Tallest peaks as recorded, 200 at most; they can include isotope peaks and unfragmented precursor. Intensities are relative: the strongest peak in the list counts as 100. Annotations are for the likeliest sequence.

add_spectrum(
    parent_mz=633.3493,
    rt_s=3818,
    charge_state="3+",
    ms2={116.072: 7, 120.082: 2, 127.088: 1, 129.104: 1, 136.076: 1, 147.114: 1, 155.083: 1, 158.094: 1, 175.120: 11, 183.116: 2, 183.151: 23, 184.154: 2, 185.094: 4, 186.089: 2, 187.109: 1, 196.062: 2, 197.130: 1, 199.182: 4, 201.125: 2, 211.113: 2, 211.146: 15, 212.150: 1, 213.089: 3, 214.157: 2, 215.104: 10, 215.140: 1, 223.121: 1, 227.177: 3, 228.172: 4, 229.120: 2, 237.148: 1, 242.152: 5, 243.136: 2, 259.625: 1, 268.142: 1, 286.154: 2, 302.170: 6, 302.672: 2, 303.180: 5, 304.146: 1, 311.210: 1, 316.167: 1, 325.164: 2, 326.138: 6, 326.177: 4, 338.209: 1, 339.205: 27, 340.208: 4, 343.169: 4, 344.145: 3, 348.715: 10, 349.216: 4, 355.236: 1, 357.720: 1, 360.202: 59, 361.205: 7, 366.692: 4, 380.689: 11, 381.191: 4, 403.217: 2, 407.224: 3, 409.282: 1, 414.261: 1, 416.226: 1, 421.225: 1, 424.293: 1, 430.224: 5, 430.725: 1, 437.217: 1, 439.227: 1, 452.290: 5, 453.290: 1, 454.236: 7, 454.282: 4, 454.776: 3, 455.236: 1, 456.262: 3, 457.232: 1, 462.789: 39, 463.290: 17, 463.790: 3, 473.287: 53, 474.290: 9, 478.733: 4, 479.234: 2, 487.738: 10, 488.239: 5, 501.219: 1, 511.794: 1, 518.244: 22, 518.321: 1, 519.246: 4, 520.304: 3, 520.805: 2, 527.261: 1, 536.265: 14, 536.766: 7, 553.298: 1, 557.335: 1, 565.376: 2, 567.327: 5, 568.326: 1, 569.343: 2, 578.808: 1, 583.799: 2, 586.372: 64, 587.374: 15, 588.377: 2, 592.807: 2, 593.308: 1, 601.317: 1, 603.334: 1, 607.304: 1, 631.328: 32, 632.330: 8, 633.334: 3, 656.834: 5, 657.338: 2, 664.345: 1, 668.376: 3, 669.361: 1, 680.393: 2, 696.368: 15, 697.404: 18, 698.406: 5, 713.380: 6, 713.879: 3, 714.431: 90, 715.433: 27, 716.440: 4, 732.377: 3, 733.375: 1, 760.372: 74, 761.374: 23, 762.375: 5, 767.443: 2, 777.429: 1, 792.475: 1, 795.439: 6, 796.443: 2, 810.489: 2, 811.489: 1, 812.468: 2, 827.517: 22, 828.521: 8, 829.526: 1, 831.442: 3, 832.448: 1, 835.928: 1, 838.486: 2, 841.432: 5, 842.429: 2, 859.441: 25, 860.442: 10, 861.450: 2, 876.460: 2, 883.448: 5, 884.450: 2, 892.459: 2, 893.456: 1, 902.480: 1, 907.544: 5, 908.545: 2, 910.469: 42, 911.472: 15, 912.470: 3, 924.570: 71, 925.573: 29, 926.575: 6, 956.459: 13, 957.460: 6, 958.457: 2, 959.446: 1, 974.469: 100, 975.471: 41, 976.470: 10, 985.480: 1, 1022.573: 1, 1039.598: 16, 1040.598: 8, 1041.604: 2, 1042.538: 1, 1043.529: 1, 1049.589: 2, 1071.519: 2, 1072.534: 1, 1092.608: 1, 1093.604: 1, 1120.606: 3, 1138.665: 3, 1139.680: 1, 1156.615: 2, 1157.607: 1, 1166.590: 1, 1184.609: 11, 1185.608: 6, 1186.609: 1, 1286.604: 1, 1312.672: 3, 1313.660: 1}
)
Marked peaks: 974.469 b8; 714.431 y6; 760.372 b6; 924.570 y8; 586.372 y5; 360.202 y3; 473.287 y4; 910.469 b8-CH4SO; 975.471 b8 iso1; 462.789 y8++; 631.328 b5; 925.573 y8 iso1; 715.433 y6 iso1; 339.205 internal-PLQ; 859.441 b7; 183.151 internal-PL-CO; 761.374 b6 iso1; 827.517 y7; 518.244 b4; 697.404 y6-NH3; 463.290 y8++ iso1; 1039.598 y9; 211.146 internal-PL; 911.472 b8-CH4SO iso1; 696.368 b6-CH4SO; 587.374 y5 iso1; 536.265 b9++; 956.459 b8-H2O; 1184.609 b10; 380.689 b6++; 175.120 y1; 215.104 internal-VD; 487.738 b8++; 976.470 b8 iso2; 860.442 b7 iso1; 474.290 y4 iso1; 632.330 b5 iso1; 828.521 y7 iso1; 1040.598 y9 iso1; 454.236 internal-DPLQ; 361.205 y3 iso1; 536.766 b9++ iso1; 926.575 y8 iso2; 713.380 b12++; 957.460 b8-H2O iso1; 1185.608 b10 iso1; 795.439 b7-CH4SO; 326.138 internal-EVD-H2O; 452.290 internal-PLQL; 698.406 y6-NH3 iso1; 841.432 b7-H2O; 656.834 b11++; 303.180 y2; 907.544 y8-NH3; 762.375 b6 iso2; 488.239 b8++ iso1; 430.224 b7++; 242.152 internal-LQ; 567.327 b5-CH4SO; 340.208 internal-PLQ iso1; 519.246 b4 iso1; 185.094 internal-DP-CO; 199.182 internal-LL-CO; 478.733 b8-H2O++; 716.440 y6 iso2; 381.191 b6++ iso1; 732.377 a6; 1138.665 y10; 713.879 b12++ iso1; 831.442 a7; 912.470 b8-CH4SO iso2; 456.262 y4-NH3; 213.089 internal-DP; 520.304 y9++; 1120.606 b10-CH4SO; 1312.672 b11; 227.177 internal-LL; 463.790 y8++ iso2; 633.334 b5 iso2; 344.145 internal-EVD; 201.125 internal-DI-CO; 583.799 b10-H2O++; 908.545 y8-NH3 iso1; 1041.604 y9 iso2; 479.234 b8-H2O++ iso1; 592.807 b10++; 588.377 y5 iso2; 657.338 b11++ iso1; 810.489 y7-NH3; 229.120 internal-DI; 842.429 b7-H2O iso1; 403.217 b3; 565.376 internal-PLQLL; 214.157 internal-LQ-CO; 1071.519 b9; 796.443 b7-CH4SO iso1; 186.089 internal-GQ; 569.343 y5-NH3; 861.450 b7 iso2; 286.154 y2-NH3; 1156.615 a10; 184.154 internal-PL-CO iso1; 520.805 y9++ iso1; 243.136 internal-IE; 958.457 b8-H2O iso2; 527.261 b9-H2O++; 430.725 b7++ iso1; 455.236 internal-DPLQ iso1; 212.150 internal-PL iso1; 355.236 internal-LQL; 829.526 y7 iso2; 832.448 a7 iso1; 187.109 internal-VD-CO; 259.625 b4++; 357.720 y6++; 593.308 b10++ iso1; 453.290 internal-PLQL iso1; 158.094 y1-NH3; 304.146 b2; 568.326 b5-CH4SO iso1; 1166.590 b10-H2O; 511.794 y9-NH3++; 1043.529 a9; 316.167 b5++; 215.140 internal-IE-CO; 414.261 y7++; 603.334 a5; 457.232 internal-VDIE; 237.148 y4++; 811.489 y7-NH3 iso1; 1022.573 y9-NH3; 733.375 a6 iso1; 1186.609 b10 iso2; 501.219 b4-NH3
Best candidate: M[+15.9949]RVDIEVDPLQLLGQR - high, 99%
Chemical formula: C81H140N24O26S | Share of listed intensity explained: 92% | Taxon: Homo sapiens

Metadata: The sample under study is from Homo sapiens. The proteins underwent trypsin digestion. Fragmentation: HCD.